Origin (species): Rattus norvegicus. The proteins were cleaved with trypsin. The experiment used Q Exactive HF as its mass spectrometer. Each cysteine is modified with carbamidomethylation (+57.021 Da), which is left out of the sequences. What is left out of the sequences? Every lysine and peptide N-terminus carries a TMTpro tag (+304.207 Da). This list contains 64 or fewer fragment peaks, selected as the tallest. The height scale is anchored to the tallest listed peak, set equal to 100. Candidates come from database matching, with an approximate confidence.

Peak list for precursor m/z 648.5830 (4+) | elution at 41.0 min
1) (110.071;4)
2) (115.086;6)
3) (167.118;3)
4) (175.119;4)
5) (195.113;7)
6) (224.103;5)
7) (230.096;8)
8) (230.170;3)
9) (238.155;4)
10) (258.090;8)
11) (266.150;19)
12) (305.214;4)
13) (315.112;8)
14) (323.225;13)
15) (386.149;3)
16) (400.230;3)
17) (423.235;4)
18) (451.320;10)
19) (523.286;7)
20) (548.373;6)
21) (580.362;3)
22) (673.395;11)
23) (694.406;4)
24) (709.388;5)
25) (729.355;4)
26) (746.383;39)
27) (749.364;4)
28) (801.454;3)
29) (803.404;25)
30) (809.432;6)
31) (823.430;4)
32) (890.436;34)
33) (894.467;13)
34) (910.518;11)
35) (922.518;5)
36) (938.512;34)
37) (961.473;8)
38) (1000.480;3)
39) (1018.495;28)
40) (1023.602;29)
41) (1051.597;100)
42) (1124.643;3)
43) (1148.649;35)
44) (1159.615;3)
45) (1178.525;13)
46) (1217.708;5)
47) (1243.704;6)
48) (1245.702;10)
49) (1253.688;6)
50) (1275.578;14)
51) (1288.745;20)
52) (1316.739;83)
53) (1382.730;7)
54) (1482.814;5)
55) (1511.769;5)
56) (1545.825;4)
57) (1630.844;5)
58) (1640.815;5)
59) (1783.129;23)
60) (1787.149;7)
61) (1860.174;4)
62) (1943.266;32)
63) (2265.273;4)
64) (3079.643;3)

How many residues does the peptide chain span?
Peptide length = 21 residues.

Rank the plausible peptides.
RPDQHLPPAPCGASGPPETFR [almost certain]

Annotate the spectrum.
b6 (1051.597) | b9 (1316.739) | y6 (746.383) | b7 (1148.649) | b5 (938.512) | y8 (890.436) | a6 (1023.602) | y10 (1018.495) | y7 (803.404) | a9 (1288.745) | int(PPA) (266.150) | y12 (1275.578) | y11 (1178.525) | b3 (673.395) | a5 (910.518) | b8 (1245.702) | int(PC) (258.090) | int(PCG) (315.112) | int(PC-CO) (230.096) | y9 (961.473) | int(PP) (195.113) | b12 (1630.844) | a8 (1217.708) | y1 (175.119) | immonium H (110.071) | y3 (423.235) | y6-NH3 (729.355) | intact tag (305.214) | int(APCG) (386.149) | b4 (801.454) | y10-H2O (1000.480) | int(PP-CO) (167.118)

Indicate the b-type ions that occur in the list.
b3, b4, b5, b6, b7, b8, b9 and b12.

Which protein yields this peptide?
Numb-like protein (Numbl, A1L1I3), residues 13 to 33.

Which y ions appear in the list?
y1, y3, y6, y7, y8, y9, y10, y11 and y12.